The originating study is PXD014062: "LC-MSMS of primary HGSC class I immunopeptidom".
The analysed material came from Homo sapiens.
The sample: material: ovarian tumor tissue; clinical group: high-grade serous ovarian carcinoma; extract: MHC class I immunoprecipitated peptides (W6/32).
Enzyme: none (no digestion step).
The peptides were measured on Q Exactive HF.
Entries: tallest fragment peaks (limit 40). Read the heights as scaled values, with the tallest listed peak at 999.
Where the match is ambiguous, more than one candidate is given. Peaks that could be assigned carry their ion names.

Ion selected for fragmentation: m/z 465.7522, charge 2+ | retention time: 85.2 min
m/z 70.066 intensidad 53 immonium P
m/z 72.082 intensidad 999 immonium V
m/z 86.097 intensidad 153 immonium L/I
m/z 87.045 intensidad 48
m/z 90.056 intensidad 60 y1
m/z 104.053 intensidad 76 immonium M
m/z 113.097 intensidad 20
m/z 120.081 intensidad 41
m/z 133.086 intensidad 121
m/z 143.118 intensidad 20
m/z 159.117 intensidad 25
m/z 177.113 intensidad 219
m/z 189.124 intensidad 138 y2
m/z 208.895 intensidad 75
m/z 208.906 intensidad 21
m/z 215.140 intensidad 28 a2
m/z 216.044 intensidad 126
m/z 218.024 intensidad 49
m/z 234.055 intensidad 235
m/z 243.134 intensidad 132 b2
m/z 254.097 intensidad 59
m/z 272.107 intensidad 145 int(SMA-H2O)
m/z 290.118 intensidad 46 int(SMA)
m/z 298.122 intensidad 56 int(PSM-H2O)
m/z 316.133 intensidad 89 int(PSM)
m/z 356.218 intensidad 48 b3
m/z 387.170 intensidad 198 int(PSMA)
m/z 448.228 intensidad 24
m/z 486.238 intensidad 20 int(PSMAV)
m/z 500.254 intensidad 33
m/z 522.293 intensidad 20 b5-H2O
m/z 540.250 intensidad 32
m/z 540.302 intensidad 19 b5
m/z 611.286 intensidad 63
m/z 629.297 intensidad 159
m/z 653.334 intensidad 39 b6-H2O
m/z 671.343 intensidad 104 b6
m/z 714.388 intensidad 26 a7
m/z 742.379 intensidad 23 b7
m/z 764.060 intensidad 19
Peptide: IELPSMAVA (0.99)
Modified residues: none
Bonds covered: 6 of 8
Protein match: Lymphocyte-specific protein 1 (LSP1, P33241)
Protein positions: 253-261
Measured neutral mass: 929.490 Da